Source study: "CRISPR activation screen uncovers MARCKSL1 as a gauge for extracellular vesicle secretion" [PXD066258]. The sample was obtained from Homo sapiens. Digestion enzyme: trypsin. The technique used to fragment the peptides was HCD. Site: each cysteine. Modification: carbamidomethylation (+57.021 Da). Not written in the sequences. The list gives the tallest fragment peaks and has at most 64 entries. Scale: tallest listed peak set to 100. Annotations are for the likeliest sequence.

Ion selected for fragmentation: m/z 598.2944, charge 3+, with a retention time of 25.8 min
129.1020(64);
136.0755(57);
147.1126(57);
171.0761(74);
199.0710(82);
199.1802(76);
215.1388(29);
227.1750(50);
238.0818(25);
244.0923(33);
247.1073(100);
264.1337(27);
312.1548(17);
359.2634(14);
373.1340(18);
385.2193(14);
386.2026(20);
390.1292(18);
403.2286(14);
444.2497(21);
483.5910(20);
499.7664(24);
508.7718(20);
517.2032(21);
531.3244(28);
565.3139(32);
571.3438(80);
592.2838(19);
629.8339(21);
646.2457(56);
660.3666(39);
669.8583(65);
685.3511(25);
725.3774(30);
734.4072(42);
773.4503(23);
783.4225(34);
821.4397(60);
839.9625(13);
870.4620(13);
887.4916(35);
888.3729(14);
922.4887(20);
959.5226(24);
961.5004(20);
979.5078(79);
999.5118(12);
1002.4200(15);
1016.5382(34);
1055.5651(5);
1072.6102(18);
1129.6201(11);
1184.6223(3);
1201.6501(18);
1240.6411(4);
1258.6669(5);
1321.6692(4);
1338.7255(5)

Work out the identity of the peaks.
147.1126 = y1 +K | 403.2286 = y3 +QQ | 531.3244 = y4 +K | 660.3666 = y5 +E | 773.4503 = y6 +L | 887.4916 = y7 +N | 444.2497 = y7²⁺ | 1016.5382 = y8 +E | 508.7718 = y8²⁺ | 1129.6201 = y9 +I | 565.3139 = y9²⁺ | 1258.6669 = y10 +E | 629.8339 = y10²⁺ | 129.1020 = y1-H2O | 385.2193 = y3-H2O | 386.2026 = y3-NH3 | 870.4620 = y7-NH3 | 999.5118 = y8-NH3 | 499.7664 = y8-H2O²⁺ | 1240.6411 = y10-H2O | 685.3511 = y11-NH3²⁺ | 390.1292 = b3-NH3 | 517.2032 = b4-H2O | 646.2457 = b5-H2O | 888.3729 = b7-H2O | 1002.4200 = b8-H2O | 264.1337 = a2 | 373.1340 = int(DQE) | 136.0755 = imm(Y)

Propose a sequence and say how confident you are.
#1 QYDQEIENLEKQQK (high, 99%)

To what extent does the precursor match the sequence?
Taking 598.2952 as the calculated m/z, the error equals -1.4 ppm.

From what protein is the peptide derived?
STE20-like serine/threonine-protein kinase (SLK, Q9H2G2), residues 873 to 886.

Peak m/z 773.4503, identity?
The peak at m/z 773.4503 comes from y6, that is, the last 6 residues (LEKQQK), charge 1+.

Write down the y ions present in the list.
y1, y3, y4, y5, y6, y7, y8, y9 and y10.